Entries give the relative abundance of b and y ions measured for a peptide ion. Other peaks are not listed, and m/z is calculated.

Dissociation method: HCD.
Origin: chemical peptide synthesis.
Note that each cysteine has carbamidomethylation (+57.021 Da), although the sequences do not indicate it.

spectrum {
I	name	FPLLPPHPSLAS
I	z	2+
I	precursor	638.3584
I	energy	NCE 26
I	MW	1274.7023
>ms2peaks
245.128,12 b2;290.171,1 y3;358.213,24 b3;401.734,1 b7^2;403.214,4 y8^2;459.756,1 y9^2
471.297,37 b4;474.256,13 y5;493.777,2 b9^2;516.298,1 y10^2;550.319,4 b10^2;564.824,26 y11^2
568.349,1 b5;585.837,8 b11^2;611.315,5 y6;708.367,3 y7;802.461,10 b7;805.420,100 y8
899.514,1 b8;918.504,18 y9;1031.588,20 y10;1099.630,1 b10;1128.641,2 y11
}

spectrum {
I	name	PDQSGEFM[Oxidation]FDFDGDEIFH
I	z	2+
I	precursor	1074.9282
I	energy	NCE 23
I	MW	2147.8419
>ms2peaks
156.077,100 y1;303.145,90 y2;341.146,38 b3;416.229,20 y3;428.178,22 b4;485.199,12 b5
545.272,24 y4;614.242,51 b6;717.320,60 y6;761.310,31 b7;832.347,28 y7;908.345,22 b8
968.888,41 y16^2;979.416,53 y8;1055.414,28 b9;1094.443,46 y9;1170.441,37 b10;1241.511,40 y10
1388.546,24 y11;1432.536,21 b12;1535.615,27 y12
}

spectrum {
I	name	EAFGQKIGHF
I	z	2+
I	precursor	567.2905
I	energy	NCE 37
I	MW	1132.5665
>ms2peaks
166.086,21 y1;201.087,81 b2;303.145,81 y2;348.155,6 b3;360.167,94 y3;365.206,3 y6^2
393.716,39 y7^2;405.177,4 b4;467.251,42 y8^2;473.251,57 y4;484.751,7 b9^2;502.769,9 y9^2
533.235,3 b5;601.346,72 y5;661.330,1 b6;729.404,12 y6;774.414,3 b7;786.426,100 y7
831.436,7 b8;933.494,33 y8;968.495,2 b9;1004.531,3 y9
}

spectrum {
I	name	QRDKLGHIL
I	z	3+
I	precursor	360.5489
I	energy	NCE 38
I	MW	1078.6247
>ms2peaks
132.102,49 y1;245.186,8 y2;285.167,26 b2;321.190,5 b5^2;349.701,8 b6^2;400.194,85 b3
418.230,100 b7^2;439.266,13 y4;528.289,36 b4;641.373,11 b5;698.394,25 b6
}

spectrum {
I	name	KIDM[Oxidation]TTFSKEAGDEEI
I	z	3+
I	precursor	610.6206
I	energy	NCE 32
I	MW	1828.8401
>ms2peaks
132.102,100 y1;242.186,15 b2;261.145,3 y2;357.213,11 b3;504.249,3 b4;599.295,7 b10^2
605.296,10 b5;634.813,7 b11^2;663.324,11 b12^2;706.344,12 b6;720.837,33 b13^2;785.359,11 b14^2
849.880,18 b15^2;853.412,21 b7;940.444,12 b8
}

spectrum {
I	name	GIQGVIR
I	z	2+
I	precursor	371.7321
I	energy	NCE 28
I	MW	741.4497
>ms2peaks
171.113,33 b2;175.119,44 y1;286.679,8 y5^2;288.203,17 y2;299.171,9 b3;387.271,9 y3
444.293,100 y4;572.352,60 y5
}

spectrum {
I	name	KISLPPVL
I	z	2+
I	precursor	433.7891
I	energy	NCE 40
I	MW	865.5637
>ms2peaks
132.102,27 y1;231.170,3 y2;242.186,2 b2;270.181,4 b5^2;318.708,1 b6^2;328.223,5 y3
329.218,2 b3;425.276,12 y4;442.302,100 b4;539.355,30 b5;636.408,1 b6;735.476,2 b7
}